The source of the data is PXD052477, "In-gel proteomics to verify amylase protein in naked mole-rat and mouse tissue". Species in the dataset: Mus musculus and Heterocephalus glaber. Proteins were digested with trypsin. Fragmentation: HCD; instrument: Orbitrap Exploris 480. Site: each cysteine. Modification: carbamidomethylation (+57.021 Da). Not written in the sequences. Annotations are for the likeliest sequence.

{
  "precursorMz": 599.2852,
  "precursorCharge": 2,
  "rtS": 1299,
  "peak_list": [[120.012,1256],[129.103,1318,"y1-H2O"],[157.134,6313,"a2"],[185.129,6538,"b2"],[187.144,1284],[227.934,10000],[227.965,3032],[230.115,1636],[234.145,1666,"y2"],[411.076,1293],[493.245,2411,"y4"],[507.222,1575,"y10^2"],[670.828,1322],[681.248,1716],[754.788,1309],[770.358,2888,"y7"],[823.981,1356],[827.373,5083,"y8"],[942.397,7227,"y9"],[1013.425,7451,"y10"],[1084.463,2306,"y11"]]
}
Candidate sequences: {"IAAN(deam)GGGYCVSK": "about even, 50%", "LAAN(deam)GGGYCVSK": "about even, 50%"}
These differ only by I and L, which have the same mass.